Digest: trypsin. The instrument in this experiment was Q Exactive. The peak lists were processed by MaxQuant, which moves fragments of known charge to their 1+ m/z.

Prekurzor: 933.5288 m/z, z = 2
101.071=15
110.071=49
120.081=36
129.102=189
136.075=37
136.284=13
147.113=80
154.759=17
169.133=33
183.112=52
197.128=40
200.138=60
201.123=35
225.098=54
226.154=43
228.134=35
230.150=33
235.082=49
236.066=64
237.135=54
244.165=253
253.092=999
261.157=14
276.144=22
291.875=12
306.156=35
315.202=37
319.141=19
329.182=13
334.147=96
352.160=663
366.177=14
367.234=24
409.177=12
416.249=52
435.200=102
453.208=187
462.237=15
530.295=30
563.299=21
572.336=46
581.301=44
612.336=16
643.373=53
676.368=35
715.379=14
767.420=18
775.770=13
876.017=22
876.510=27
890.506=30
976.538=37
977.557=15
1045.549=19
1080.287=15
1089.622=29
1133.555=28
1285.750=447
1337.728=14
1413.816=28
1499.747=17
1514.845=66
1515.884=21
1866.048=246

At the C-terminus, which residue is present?
Lysine, written K.

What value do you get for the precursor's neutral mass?
Neutral mass = 2 × (m/z − 1.00728) = 1865.043 Da.

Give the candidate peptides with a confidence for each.
1) DHVTKPVIGYIAGVTAPK [0.99]

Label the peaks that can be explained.
110.071  imm H
129.102  y1-H2O
136.075  imm Y
147.113  y1
169.133  int PV-CO
183.112  int VT-H2O
197.128  int PV
201.123  int VT
225.098  a2
226.154  y2-H2O
228.134  int AGV
230.150  int TK
235.082  b2-H2O
237.135  int HV
244.165  y2
253.092  b2
315.202  y3
329.182  int AGVT
334.147  b3-H2O
352.160  b3
367.234  int PVIG
416.249  y4
435.200  b4-H2O
453.208  b4
530.295  int PVIGY
563.299  b5-H2O
572.336  y6
581.301  b5
612.336  b11 2+
643.373  y7
676.368  b13 2+
767.420  b15-H2O 2+
876.017  y17 2+
890.506  b8
976.538  y10
1089.622  y11
1285.750  y13
1866.048  precursor

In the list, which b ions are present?
b2, b3, b4, b5, b8, b11 and b13.